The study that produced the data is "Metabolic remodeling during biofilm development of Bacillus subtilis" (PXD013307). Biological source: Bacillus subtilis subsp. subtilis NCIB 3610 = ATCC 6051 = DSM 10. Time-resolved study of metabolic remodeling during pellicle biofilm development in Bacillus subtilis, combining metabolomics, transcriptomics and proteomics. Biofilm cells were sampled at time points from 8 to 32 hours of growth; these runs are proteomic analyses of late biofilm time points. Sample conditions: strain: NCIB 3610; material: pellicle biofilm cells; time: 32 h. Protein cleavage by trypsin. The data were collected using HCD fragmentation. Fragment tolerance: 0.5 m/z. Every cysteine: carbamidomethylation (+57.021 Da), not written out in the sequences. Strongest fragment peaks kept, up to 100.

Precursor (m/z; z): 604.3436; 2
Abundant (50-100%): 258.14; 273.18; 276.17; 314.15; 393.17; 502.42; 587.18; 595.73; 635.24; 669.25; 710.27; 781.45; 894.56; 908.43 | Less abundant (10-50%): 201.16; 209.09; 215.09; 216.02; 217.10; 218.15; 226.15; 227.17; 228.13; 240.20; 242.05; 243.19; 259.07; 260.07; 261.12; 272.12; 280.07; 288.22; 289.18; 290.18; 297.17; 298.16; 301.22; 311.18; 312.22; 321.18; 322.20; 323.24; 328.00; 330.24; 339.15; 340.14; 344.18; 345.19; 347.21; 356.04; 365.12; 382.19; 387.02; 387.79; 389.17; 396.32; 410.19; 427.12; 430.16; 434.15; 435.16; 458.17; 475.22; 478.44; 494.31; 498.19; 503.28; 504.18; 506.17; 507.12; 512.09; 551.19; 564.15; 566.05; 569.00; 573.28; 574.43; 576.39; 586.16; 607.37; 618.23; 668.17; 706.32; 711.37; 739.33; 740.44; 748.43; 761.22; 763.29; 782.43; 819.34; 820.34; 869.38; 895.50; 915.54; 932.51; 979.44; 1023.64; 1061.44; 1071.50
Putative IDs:
* ANQIAHALIEK | firm
PTMs: none; Chemical formula: C53H90N16O16; Monoisotopic mass: 1206.6721 Da; From protein: Plipastatin synthase subunit B (ppsB, P39846); Location: 504-514
Fragment assignments: 276.17 is y2; 297.17 is b3-17; 314.15 is b3; 389.17 is y3; 410.19 is b4-17; 427.12 is b4; 498.19 is b5; 502.42 is y4; 569.00 is y10^2+; 573.28 is y5; 595.73 is prec-18^2+; 635.24 is b6; 706.32 is b7; 710.27 is y6; 711.37 is y6 iso1; 781.45 is y7; 782.43 is y7 iso1; 819.34 is b8; 820.34 is b8 iso1; 894.56 is y8; 895.50 is y8 iso1; 915.54 is b9-17; 932.51 is b9